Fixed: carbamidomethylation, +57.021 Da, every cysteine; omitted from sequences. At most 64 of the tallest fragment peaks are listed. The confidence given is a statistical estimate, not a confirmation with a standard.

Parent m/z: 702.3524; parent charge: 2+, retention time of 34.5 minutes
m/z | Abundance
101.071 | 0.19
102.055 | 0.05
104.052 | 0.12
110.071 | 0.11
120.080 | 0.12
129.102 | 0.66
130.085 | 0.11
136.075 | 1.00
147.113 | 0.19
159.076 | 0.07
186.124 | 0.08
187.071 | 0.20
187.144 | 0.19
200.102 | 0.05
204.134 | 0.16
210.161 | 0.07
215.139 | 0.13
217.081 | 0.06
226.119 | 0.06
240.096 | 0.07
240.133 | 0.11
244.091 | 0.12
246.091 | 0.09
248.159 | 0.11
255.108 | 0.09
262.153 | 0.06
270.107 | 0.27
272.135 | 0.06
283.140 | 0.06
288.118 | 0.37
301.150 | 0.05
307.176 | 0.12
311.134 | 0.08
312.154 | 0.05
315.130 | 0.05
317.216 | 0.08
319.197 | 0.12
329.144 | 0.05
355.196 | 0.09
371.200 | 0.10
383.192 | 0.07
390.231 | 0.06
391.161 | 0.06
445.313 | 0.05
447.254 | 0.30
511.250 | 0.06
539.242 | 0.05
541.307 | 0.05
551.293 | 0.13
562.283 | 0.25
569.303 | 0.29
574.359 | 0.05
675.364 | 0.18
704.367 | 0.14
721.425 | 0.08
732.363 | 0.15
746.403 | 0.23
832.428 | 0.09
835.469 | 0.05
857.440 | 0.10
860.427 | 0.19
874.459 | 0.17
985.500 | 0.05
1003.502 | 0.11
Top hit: ADTLEQAIDGAATK
P(correct): 99%
Formula: C58H98N16O24
Theoretical neutral mass: 1402.6940 Da
Precursor error: -2.7 ppm
Observed mass: 1402.690 Da
Order taken from the database: A1-D2
Ions assigned: immonium Q at 101.071; immonium E at 102.055; y1-H2O at 129.102; y1-NH3 at 130.085; y1 at 147.113; a2 at 159.076; b2 at 187.071; GAA internal at 200.102; DGA internal at 244.091; y2 at 248.159; b3-H2O at 270.107; b3 at 288.118; GAAT internal at 301.150; EQA-H2O internal at 311.134; DGAA internal at 315.130; y3 at 319.197; EQA internal at 329.144; b4-H2O at 383.192; y4 at 390.231; y5 at 447.254; y6 at 562.283; y7 at 675.364; y8 at 746.403; y9-NH3 at 857.440; y9 at 874.459; y10-H2O at 985.500; y10 at 1003.502
Probably co-isolated: DRVPTYQYNMNFEKLGK, 3+, precursor 701.68. Ions: y2 at 204.134; b2 at 272.135; y3 at 317.216; b3 at 371.200; y4 at 445.313; b5 at 569.303; y6 at 721.425; b6 at 732.363; y7 at 835.469; b7 at 860.427

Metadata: Digestion: trypsin. Data were collected with HCD fragmentation on LTQ Orbitrap Velos.